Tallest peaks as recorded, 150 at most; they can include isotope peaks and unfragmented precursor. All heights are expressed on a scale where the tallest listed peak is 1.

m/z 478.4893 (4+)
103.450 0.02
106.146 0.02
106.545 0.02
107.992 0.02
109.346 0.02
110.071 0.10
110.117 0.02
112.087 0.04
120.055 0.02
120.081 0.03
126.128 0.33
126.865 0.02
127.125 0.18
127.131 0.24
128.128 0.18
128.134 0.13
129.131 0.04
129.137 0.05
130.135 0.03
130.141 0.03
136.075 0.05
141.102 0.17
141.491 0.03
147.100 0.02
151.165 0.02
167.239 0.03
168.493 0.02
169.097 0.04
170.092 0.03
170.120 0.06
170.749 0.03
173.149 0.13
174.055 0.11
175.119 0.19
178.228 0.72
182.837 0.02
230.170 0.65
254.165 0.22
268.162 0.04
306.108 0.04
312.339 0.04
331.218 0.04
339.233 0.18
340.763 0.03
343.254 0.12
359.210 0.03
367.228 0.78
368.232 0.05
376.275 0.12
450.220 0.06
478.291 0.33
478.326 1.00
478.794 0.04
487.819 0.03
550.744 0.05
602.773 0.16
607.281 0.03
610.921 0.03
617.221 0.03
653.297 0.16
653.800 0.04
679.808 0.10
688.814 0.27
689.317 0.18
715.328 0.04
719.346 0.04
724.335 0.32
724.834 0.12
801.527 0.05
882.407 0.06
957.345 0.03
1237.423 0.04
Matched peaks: {"175.119": "y1", "331.218": "y2", "450.220": "y6(2+)", "602.773": "y8(2+)", "653.297": "y9(2+)", "688.814": "y10(2+)", "724.335": "y11(2+)", "367.228": "b1", "268.162": "b3(2+)", "719.346": "y5-NH3", "882.407": "y6-NH3", "550.744": "y7-NH3(2+)", "679.808": "y10-H2O(2+)", "715.328": "y11-H2O(2+)", "339.233": "a1", "141.102": "PA-CO internal", "169.097": "PA internal", "306.108": "SW(diox) internal", "110.071": "Imm-H", "112.087": "Imm-R-NH3", "120.081": "Imm-F", "136.075": "Imm-Y", "230.170": "intact tag", "126.128": "tag reporter", "127.125": "tag reporter", "127.131": "tag reporter", "128.128": "tag reporter", "128.134": "tag reporter", "129.131": "tag reporter", "129.137": "tag reporter", "130.135": "tag reporter", "130.141": "tag reporter", "368.232": "b1+i", "653.800": "y9(2+)+i", "689.317": "y10(2+)+i", "724.834": "y11(2+)+i"}
ID: (tmt)-HPAATSW(diox)YEEFRR 85%
Chemical formula: C83[13C]4H124N23[15N]O25
Calculated monoisotopic mass: 1909.9274 Da
Share of listed intensity explained: 59%
Bonds covered: 8 of 12
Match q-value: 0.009
Protein: F-box/WD repeat-containing protein 5 (Fbxw5, Q4KLI9)
Position in protein: 63-75
Order not fixed by the main ion series: S6-W7, Y8-F11

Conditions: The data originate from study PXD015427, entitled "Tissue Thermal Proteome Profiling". Taxon: Rattus norvegicus. The protease used was trypsin. Fragment spectra were generated by HCD and measured on Q Exactive.